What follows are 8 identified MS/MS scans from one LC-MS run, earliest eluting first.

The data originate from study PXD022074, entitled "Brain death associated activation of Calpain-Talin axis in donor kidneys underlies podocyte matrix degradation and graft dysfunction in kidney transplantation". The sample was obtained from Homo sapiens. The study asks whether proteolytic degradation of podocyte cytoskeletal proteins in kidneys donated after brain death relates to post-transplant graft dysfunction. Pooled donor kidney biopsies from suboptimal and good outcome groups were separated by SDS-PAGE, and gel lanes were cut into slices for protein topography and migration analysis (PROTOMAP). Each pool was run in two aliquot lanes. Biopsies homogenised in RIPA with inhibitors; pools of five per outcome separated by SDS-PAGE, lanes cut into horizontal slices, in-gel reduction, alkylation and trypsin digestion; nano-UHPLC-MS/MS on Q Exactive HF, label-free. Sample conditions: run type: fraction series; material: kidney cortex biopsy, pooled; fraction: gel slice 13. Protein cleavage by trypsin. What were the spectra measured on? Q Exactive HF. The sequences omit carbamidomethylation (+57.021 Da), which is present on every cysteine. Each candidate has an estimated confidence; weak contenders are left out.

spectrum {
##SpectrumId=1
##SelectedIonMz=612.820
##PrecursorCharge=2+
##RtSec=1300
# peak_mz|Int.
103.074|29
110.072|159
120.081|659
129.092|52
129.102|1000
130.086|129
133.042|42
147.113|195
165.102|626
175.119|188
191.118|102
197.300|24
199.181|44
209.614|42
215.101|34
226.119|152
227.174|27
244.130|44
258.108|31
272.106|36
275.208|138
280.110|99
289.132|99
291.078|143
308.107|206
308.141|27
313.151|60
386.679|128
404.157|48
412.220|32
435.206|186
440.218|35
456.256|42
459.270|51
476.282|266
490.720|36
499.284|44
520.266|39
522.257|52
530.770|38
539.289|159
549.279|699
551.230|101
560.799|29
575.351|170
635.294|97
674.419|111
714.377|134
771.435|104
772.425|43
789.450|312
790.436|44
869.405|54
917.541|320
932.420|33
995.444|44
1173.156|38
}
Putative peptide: FCKDVVSNKK [probable]
Elemental formula: C53H89N15O16S
Bonds covered: 8 of 9
Labelled peaks: immonium F at 120.081 | y1-18 at 129.102 | y1-17 at 130.086 | immonium C(cam) at 133.042 | y1 at 147.113 | y2 at 275.208 | a2 at 280.110 | b2 at 308.107 | int CKD at 404.157 | y8^2 at 459.270 | y4 at 476.282 | b9-18^2 at 530.770 | y9^2 at 539.289 | b4 at 551.230 | y5 at 575.351 | y6 at 674.419 | y7-18 at 771.435 | y7-17 at 772.425 | y7 at 789.450 | y8 at 917.541

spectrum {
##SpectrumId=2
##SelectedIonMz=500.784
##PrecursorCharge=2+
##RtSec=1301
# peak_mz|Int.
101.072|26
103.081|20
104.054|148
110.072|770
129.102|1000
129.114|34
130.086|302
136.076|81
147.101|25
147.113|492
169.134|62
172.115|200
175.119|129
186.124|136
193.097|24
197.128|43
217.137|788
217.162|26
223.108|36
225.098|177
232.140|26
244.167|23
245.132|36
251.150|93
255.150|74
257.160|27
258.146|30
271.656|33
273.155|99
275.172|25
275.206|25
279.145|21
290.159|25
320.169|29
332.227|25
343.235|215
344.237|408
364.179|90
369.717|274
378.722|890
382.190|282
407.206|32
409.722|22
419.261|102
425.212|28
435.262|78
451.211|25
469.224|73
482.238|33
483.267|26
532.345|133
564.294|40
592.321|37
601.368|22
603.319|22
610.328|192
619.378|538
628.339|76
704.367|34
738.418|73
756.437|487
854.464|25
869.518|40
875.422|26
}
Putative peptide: MIHSLSGKK [secure]
Elemental formula: C43H77N13O12S
Bonds covered: 8 of 8
Labelled peaks: immonium M at 104.054 | immonium H at 110.072 | y1-18 at 129.102 | y1-17 at 130.086 | y1 at 147.113 | int GK at 186.124 | a2 at 217.137 | int HS at 225.098 | b2 at 245.132 | int IH at 251.150 | int LSG at 258.146 | int SGK at 273.155 | y2 at 275.206 | y3 at 332.227 | b3-18 at 364.179 | y7-18^2 at 369.717 | y7^2 at 378.722 | b3 at 382.190 | y4 at 419.261 | int HSLS at 425.212 | y8^2 at 435.262 | b4-18 at 451.211 | b4 at 469.224 | y5 at 532.345 | b5-18 at 564.294 | y6-18 at 601.368 | y6 at 619.378 | y7-18 at 738.418 | y7 at 756.437 | b8 at 854.464 | y8 at 869.518

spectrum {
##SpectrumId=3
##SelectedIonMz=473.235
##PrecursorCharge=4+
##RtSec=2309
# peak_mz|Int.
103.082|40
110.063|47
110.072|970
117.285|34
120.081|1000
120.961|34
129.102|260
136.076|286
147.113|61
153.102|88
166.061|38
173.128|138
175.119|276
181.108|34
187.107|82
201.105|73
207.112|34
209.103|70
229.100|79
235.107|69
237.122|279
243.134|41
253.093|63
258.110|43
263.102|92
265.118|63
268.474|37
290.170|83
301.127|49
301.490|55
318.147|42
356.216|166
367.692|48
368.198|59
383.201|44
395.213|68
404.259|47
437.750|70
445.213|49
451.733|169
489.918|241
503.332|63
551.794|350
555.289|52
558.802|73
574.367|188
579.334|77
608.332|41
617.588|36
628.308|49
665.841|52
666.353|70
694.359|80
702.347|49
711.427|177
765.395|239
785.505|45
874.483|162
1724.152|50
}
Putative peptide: TYSTSFTPMYHAVTKR [secure]
Elemental formula: C85H128N22O25S
Bonds covered: 8 of 15
Labelled peaks: immonium H at 110.072 | immonium F at 120.081 | immonium Y at 136.076 | y1 at 175.119 | int HA-28 at 181.108 | int PM-28 at 201.105 | int SF-28 at 207.112 | int HA at 209.103 | int PM at 229.100 | int SF at 235.107 | a2 at 237.122 | b2 at 265.118 | int YH at 301.127 | y6^2 at 356.216 | y9^3 at 368.198 | y3 at 404.259 | y7^2 at 437.750 | y4 at 503.332 | y9^2 at 551.794 | y5 at 574.367 | y6 at 711.427 | y7 at 874.483

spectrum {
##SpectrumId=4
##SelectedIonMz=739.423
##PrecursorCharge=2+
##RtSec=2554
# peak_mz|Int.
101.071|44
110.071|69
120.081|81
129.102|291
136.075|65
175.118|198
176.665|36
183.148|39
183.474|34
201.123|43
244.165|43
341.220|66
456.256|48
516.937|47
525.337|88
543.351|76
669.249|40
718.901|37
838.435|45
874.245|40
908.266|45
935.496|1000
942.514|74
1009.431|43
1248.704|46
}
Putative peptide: KTVTIPSGSTLAFR [probable]
Elemental formula: C66H112N18O20
Bonds covered: 4 of 13
Labelled peaks: immonium F at 120.081 | y1 at 175.118 | int TV at 201.123 | b5-18 at 525.337 | b5 at 543.351 | y8 at 838.435 | y9 at 935.496 | y12 at 1248.704

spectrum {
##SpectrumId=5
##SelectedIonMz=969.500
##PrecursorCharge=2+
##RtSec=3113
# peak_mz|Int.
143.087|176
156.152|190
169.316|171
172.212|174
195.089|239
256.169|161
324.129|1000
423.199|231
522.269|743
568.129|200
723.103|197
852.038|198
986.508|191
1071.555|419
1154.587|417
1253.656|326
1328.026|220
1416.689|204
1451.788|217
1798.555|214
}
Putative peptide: GHEVVVVM[Oxidation]PEVSWQLGR [probable]
Elemental formula: C86H136N24O25S
Bonds covered: 5 of 16
Labelled peaks: b2 at 195.089 | b3 at 324.129 | b4 at 423.199 | b5 at 522.269 | y9 at 1071.555

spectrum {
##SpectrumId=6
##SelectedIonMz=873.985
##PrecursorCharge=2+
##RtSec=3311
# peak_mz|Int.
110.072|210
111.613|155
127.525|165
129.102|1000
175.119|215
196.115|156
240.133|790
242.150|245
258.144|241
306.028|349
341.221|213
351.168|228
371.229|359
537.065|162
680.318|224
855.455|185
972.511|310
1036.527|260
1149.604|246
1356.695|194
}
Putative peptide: EKIQVLGSLVSLEM[Oxidation]GK [probable]
Elemental formula: C76H135N19O25S
Bonds covered: 6 of 15
Labelled peaks: y1-18 at 129.102 | b2-18 at 240.133 | b2 at 258.144 | y3 at 351.168 | b3 at 371.229 | y6 at 680.318 | y10 at 1036.527 | y11 at 1149.604

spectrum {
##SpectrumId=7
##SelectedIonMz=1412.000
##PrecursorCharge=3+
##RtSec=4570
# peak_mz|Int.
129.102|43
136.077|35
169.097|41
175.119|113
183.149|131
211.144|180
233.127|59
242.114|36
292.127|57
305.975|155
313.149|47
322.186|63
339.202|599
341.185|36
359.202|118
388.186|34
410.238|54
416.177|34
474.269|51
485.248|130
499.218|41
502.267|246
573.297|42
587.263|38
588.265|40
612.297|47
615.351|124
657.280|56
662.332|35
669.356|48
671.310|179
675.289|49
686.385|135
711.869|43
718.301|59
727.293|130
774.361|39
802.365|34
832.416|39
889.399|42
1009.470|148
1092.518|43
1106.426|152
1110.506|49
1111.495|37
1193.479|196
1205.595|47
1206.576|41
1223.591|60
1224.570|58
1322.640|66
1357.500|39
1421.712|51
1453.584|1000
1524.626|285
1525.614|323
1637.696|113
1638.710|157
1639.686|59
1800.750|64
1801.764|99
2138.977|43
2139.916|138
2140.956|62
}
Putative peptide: LTDADAMKYTIVVSATASDAAPLQYLAPYSGCSMGEYFR [secure]
Elemental formula: C187H285N45O61S3
Bonds covered: 20 of 38
Labelled peaks: immonium Y at 136.077 | int AP at 169.097 | y1 at 175.119 | int PL-28 at 183.149 | int PL at 211.144 | int QY at 292.127 | y2 at 322.186 | int PLQ at 339.202 | int APLQ at 410.238 | y3 at 485.248 | int PLQY at 502.267 | b6 at 587.263 | b11^2 at 612.297 | y5 at 671.310 | int PLQYLA at 686.385 | b7 at 718.301 | y12^2 at 727.293 | y6 at 802.365 | b16-17^2 at 832.416 | y7 at 889.399 | b9 at 1009.470 | b10-18 at 1092.518 | y9 at 1106.426 | b10 at 1110.506 | y10 at 1193.479 | b11-18 at 1205.595 | b11-17 at 1206.576 | b11 at 1223.591 | b12 at 1322.640 | b13 at 1421.712 | y12 at 1453.584 | y13 at 1524.626 | y14 at 1637.696 | y14 iso1 at 1638.710 | y15 at 1800.750 | y15 iso1 at 1801.764 | y18 at 2138.977

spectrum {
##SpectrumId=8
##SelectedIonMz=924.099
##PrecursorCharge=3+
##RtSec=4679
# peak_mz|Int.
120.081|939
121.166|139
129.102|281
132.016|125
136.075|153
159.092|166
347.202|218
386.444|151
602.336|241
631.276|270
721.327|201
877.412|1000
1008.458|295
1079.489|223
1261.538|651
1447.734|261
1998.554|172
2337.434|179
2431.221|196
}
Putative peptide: AVLDYHDDNFAIVFAAMGVNMETAR [probable]
Elemental formula: C122H184N32O38S2
Bonds covered: 6 of 24
Labelled peaks: immonium F at 120.081 | immonium Y at 136.075 | y3 at 347.202 | b11^2 at 631.276 | y6 at 721.327 | y8 at 877.412 | y9 at 1008.458 | y10 at 1079.489 | b11 at 1261.538